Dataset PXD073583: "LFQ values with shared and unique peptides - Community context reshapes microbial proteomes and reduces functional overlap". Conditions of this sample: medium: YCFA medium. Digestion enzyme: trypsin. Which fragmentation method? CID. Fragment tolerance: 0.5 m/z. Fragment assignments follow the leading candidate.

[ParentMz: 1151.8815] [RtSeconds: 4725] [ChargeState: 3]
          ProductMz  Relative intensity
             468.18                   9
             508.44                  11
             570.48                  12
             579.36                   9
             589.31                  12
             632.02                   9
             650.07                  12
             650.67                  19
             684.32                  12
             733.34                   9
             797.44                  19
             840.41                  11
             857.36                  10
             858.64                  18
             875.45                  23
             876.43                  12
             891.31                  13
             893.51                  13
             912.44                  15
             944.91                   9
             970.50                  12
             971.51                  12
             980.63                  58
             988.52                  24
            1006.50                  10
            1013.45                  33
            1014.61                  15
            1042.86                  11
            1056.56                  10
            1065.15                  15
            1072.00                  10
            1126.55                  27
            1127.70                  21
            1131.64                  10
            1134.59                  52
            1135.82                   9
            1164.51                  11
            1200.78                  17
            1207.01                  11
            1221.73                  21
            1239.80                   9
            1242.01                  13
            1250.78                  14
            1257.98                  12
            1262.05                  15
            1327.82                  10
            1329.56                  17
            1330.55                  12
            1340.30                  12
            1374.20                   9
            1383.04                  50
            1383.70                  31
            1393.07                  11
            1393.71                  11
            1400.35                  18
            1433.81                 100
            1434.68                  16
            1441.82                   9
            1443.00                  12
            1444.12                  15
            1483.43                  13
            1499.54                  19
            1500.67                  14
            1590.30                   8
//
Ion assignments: 570.48 y4 | 797.44 y7 +GAV | 912.44 y8 +D | 1013.45 y9 +T | 1126.55 y10 +L | 1239.80 y11 +L | 1441.82 y13 +DS | 1042.86 y19++ | 1257.98 y23++ | 1383.04 y25++ +SY | 589.31 b6 | 1164.51 b22++ | 1393.07 b27++ | 1443.00 b28++ +V | 1499.54 b29++ +I | 1014.61 y9 M+1 | 1127.70 y10 M+1
Interpretation: GGLM[Oxidation]DVTSYDDAESAKDQLDSLLTDGAVIYFK [high, 90%]
Formula: C150H233N35O56S; Calculated mass: 3452.6181 Da; Bond coverage: 13 of 31; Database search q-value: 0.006; Neutral mass: 3452.623 Da; Stretches of unproven order: G1-V6, S8-Y9, D10-E13, S14-L19, D20-S21, G26-A27, Y30-K32